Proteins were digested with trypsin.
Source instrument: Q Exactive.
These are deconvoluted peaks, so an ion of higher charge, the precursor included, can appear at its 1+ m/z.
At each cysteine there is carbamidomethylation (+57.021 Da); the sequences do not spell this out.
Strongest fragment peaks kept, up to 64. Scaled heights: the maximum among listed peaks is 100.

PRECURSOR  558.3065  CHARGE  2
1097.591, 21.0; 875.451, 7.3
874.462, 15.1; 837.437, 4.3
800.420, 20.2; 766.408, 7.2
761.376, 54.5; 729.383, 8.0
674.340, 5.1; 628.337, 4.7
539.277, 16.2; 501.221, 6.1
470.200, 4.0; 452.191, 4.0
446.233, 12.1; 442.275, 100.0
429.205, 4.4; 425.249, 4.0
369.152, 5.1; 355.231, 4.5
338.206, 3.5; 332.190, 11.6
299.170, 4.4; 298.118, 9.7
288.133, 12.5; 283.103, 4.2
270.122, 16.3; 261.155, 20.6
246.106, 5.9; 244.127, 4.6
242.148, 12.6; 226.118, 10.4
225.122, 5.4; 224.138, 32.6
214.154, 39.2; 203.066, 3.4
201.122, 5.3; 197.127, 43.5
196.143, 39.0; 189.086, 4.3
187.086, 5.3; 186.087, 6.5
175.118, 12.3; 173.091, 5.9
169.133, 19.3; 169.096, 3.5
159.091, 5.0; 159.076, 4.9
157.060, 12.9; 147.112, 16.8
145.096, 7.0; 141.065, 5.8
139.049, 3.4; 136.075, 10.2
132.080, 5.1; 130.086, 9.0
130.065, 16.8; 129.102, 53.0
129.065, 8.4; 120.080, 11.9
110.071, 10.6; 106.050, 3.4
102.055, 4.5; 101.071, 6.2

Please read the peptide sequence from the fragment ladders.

The neutral mass of the precursor (m/z 558.3065, 2+) is 1114.598 Da.

y series (read from the C-terminus; start 19.018, water plus a proton):
y1 147.112: +128.094 = K
y2 261.155: +114.043 = N
y3 332.190: +71.035 = A
y4 446.233: +114.043 = N
y6 674.340: +228.107 = possibly D + L/I, or E + V, or M + P (order not shown)
y7 761.376: +87.036 = S
y8 874.462: +113.086 = L/I
Step from the last y ion to MH+: 241.14 = possibly L/I + Q (order not shown)

b series read N-terminus first; origin at a proton (1.007):
b2 242.148: +241.141 = possibly L/I + Q (order not shown)
b3 355.231: +113.083 = L/I

That gives <gap 241.141>LS<gap 228.107>NANK; these steps do not settle the rest. L is written for L/I.

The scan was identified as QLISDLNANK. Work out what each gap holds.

QL weighs 241.143, for the gap of 241.141.
DL weighs 228.111, for the gap of 228.107.
Its calculated mass is 1114.598 Da, and the precursor gives 1114.598.

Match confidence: firm, 99%
Interpreted peaks: 147.112 -> y1 | 261.155 -> y2 | 332.190 -> y3 | 446.233 -> y4 | 674.340 -> y6 | 761.376 -> y7 | 874.462 -> y8 | 242.148 -> b2 | 355.231 -> b3 | 129.102 -> y1-H2O | 130.086 -> y1-NH3 | 244.127 -> y2-NH3 | 429.205 -> y4-NH3 | 224.138 -> b2-H2O | 225.122 -> b2-NH3 | 338.206 -> b3-NH3 | 539.277 -> b5-H2O | 766.408 -> b7-H2O | 837.437 -> b8-H2O | 101.071 -> a1 | 214.154 -> a2 | 186.087 -> NA internal | 201.122 -> IS internal | 203.066 -> SD internal | 299.170 -> LNA internal